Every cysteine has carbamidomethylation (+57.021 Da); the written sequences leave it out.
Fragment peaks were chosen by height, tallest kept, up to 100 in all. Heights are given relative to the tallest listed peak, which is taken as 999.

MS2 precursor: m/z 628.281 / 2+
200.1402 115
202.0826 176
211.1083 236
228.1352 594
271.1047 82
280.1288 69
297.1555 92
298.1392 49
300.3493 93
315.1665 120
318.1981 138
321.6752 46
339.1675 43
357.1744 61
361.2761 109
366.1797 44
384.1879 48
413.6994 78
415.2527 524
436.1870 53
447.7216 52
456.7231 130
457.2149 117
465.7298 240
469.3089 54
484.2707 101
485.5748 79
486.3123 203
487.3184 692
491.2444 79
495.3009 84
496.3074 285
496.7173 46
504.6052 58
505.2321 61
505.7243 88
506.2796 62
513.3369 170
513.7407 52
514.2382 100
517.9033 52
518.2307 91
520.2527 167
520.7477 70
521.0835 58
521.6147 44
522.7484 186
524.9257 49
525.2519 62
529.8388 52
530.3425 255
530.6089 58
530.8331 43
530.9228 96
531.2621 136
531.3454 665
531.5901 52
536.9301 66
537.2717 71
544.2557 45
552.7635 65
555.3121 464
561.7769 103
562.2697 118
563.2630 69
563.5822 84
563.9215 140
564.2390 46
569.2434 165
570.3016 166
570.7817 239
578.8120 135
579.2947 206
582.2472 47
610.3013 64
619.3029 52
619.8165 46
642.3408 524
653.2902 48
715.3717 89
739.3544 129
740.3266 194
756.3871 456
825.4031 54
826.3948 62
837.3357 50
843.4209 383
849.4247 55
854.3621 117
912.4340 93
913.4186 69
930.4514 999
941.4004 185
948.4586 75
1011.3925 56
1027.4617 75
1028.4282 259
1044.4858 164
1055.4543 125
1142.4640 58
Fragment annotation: 200.1402 [a2], 202.0826 [internal NS], 211.1083 [b2-NH3], 228.1352 [b2], 297.1555 [b3-H2O], 298.1392 [b3-NH3], 315.1665 [b3], 318.1981 [y2], 321.6752 [y6-H3PO4 2+], 384.1879 [b4-H2O], 415.2527 [y3], 465.7298 [y9-H3PO4 2+], 484.2707 [y4-H3PO4], 522.7484 [y10-H3PO4 2+], 555.3121 [y5-H3PO4], 564.2390 [y4-H2O], 579.2947 [prec-H3PO4 2+], 582.2472 [y4], 642.3408 [y6-H3PO4], 653.2902 [y5], 740.3266 [y6], 756.3871 [y7-H3PO4], 837.3357 [y7-NH3], 843.4209 [y8-H3PO4], 854.3621 [y7], 930.4514 [y9-H3PO4], 941.4004 [y8], 1011.3925 [y9-NH3], 1028.4282 [y9], 1044.4858 [y10-H3PO4], 1142.4640 [y10]
Shortlist:
#1 LNSSNSAS(+79.97)PHR(+6.02), high, 99%
Monoisotopic mass: 1254.5450 Da | Backbone bonds with an ion: 9 of 10 | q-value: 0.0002 | Protein's organism: Homo sapiens | Stretches of unproven order: H10-R11

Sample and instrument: The sample was obtained from Homo sapiens. For digestion, trypsin was used. Acquisition details: instrument Q Exactive HF-X, fragmentation HCD.